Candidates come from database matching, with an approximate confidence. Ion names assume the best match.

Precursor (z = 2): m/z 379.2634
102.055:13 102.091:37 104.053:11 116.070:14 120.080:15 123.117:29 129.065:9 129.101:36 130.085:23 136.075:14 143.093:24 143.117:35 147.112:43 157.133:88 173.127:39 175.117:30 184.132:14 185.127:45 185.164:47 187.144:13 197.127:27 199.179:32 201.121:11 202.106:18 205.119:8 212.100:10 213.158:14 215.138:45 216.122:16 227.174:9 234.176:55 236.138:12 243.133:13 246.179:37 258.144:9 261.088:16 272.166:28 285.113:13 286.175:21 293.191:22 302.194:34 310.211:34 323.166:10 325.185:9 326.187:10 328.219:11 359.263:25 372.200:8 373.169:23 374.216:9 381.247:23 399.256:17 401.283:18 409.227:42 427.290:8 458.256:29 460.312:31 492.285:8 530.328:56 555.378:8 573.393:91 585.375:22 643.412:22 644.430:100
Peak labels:
| m/z | ion |
|---|---|
| 147.112 | y1 |
| 246.179 | y2 |
| 359.263 | y3 |
| 460.312 | y4 |
| 573.393 | y5 |
| 644.430 | y6 |
| 185.127 | b2 |
| 399.256 | b4 |
| 129.101 | y1-H2O |
| 130.085 | y1-NH3 |
| 555.378 | y5-H2O |
| 381.247 | b4-H2O |
| 157.133 | a2 |
| 286.175 | int. ALT |
| 310.211 | int. LTL-H2O |
| 328.219 | int. LTL |
| 427.290 | int. LTLV |
Assignment: LALTLVK
Estimated confidence: confident
Calculated monoisotopic mass: 756.5109 Da
Precursor mass error: +1.7 ppm
Explained intensity: 39%
Cleavages seen: 6 of 6
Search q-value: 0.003
Observed mass: 756.512 Da
Order not shown by the fragments: none

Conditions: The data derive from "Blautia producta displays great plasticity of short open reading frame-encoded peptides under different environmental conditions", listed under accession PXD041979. Taxon: Blautia producta ATCC 27340 = DSM 2950. Sample details: strain: DSM 2950; genome: CP039126; material: cells; time: exponential phase; medium: YCFA; extract: low-molecular-weight fraction, basic depletion (ACN/TEAB). Protease for the digest: trypsin. The fragmentation method was HCD.